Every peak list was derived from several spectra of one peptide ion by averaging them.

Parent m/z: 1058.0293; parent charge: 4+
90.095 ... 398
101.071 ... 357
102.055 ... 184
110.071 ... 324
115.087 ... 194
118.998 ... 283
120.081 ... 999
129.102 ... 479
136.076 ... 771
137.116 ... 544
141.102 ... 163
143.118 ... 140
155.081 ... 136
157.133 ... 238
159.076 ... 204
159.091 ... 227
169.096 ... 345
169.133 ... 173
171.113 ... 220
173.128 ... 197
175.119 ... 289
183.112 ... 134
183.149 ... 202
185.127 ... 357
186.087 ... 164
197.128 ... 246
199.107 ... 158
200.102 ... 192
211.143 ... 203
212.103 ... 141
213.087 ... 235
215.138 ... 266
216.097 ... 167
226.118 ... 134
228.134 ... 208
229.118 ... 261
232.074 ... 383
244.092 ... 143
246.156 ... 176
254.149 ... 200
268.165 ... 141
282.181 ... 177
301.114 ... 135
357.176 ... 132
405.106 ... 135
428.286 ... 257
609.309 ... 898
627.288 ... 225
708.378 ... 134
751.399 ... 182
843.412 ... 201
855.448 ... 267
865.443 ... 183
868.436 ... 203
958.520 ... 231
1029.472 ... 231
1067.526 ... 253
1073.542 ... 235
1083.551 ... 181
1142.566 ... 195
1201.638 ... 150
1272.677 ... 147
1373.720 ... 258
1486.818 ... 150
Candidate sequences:
  AC[Carbamidomethyl]IAGRVN[Deamidated]GELVDACDLIEN[Deamidated]DAQLSIITAKDEEGLEIIR - high, 90%
Formula: C178H298N48O66S2
Calculated mass: 4228.0879 Da
Intensity explained: 19%
Protein match: Threonine--tRNA ligase (thrS, P0A8M3)
Fragment matches:
  101.07 imm(Q)
  102.06 imm(E)
  175.12 y1+
  232.07 b2+
  843.41 b8+
  958.52 y8+
  1029.47 b10+
  1073.54 y9+
  1142.57 b11+
  1201.64 y10+
  1272.68 y11+
  1373.72 y12+
  1486.82 y13+

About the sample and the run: Source species: Escherichia coli. The data were collected using HCD fragmentation.